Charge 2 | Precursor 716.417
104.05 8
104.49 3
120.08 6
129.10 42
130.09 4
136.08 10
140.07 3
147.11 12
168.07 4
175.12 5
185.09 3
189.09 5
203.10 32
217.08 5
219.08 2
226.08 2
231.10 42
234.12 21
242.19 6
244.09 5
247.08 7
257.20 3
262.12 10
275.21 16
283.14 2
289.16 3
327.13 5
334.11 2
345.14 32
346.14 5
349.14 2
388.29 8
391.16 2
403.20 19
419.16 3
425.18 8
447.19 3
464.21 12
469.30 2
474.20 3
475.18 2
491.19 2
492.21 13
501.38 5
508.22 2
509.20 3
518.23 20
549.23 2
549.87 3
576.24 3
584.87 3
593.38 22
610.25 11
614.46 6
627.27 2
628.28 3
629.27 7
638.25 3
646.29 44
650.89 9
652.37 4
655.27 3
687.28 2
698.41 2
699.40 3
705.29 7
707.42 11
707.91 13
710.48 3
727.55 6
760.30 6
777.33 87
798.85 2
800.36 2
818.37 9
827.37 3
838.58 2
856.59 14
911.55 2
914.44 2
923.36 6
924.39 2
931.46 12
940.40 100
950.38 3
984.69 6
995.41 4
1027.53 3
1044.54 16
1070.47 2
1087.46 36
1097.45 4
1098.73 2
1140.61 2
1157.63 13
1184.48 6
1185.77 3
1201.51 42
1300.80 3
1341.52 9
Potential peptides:
1. MDSNKEILLLKK, probability 99%
Mods: none
Molecular formula: C63H114N16O19S
Calculated mass: 1430.8167 Da
Share of listed intensity explained: 28%
Residues the ladder does not order: none
Explained peaks: 104.05: imm. M; 129.10: y(1)-H2O; 130.09: y(1)-NH3; 147.11: y(1); 219.08: a(2); 247.08: b(2); 257.20: y(2)-H2O; 275.21: y(2); 334.11: b(3); 388.29: y(3); 469.30: internal EILL; 501.38: y(4); 549.87: y(9) 2+; 576.24: b(5); 584.87: y(10)-NH3 2+; 593.38: y(10) 2+; 614.46: y(5); 650.89: y(11) 2+; 687.28: b(6)-H2O; 705.29: b(6); 707.42: precursor-H2O 2+; 707.91: precursor-H2O 2+ 13C; 727.55: y(6); 800.36: b(7)-H2O; 818.37: b(7); 838.58: y(7)-H2O; 856.59: y(7); 931.46: b(8); 984.69: y(8); 1044.54: b(9); 1098.73: y(9); 1140.61: b(10)-NH3; 1157.63: b(10)
Probable second peptide in the scan: TENFYMQDNNR/2 at m/z 716.30, with 175.12: y(1); 231.10: b(2); 289.16: y(2); 345.14: b(3); 403.20: y(3); 492.21: b(4); 518.23: y(4); 646.29: y(5); 655.27: b(5); 777.33: y(6); 940.40: y(7); 1087.46: y(8); 1201.51: y(9)

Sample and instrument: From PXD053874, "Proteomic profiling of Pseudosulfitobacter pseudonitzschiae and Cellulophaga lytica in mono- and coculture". The study's record names Cellulophaga lytica and Pseudosulfitobacter pseudonitzschiae. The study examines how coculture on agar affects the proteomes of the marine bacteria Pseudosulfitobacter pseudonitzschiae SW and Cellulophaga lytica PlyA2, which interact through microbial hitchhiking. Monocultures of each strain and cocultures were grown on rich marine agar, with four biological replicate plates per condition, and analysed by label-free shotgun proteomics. Protease: trypsin. Fragmentation was carried out by HCD, with Orbitrap Exploris 480 as the instrument.